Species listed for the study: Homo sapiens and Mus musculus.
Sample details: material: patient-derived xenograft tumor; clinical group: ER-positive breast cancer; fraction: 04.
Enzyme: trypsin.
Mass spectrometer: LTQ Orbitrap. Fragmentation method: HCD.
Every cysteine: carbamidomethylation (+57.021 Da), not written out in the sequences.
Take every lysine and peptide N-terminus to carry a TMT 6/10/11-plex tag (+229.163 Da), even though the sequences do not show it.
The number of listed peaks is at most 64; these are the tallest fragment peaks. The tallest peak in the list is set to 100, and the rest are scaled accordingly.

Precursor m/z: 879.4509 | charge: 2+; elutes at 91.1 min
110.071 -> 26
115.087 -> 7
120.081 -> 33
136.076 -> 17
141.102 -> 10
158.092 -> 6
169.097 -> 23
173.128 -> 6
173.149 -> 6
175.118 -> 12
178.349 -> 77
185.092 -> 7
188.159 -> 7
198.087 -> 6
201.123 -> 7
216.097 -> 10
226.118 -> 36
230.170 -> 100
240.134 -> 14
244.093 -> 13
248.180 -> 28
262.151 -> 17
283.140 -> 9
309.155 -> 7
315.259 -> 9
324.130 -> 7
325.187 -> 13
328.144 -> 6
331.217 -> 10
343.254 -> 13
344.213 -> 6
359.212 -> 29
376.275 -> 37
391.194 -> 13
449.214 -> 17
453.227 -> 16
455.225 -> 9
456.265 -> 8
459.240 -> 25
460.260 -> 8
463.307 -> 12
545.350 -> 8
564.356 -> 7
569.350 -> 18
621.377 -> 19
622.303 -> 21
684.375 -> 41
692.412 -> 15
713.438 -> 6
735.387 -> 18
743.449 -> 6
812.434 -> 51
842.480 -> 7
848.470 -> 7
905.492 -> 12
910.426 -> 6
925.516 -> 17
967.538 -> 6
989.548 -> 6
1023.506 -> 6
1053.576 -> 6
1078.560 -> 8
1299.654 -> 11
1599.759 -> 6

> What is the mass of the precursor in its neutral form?
1756.887 Da, obtained as 2 × (m/z − 1.00728).

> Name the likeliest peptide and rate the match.
  NDYLLGFLSDESR, firm

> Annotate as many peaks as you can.
120.081 immonium F, 136.076 immonium Y, 158.092 y1-NH3, 175.118 y1, 230.170 intact tag, 262.151 y2, 344.213 b1, 391.194 y3, 459.240 b2, 622.303 b3, 735.387 b4, 848.470 b5, 905.492 b6, 910.426 y8, 1023.506 y9, 1299.654 y11

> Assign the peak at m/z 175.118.
The peak at m/z 175.118 is y1: the last residue (R), charge 1+.

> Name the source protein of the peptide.
Secreted phosphoprotein 24 (Spp2, Q8K1I3, Mus musculus), residues 154 to 166.

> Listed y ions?
y1, y2, y3, y8, y9 and y11.

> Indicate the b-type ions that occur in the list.
b1, b2, b3, b4, b5 and b6.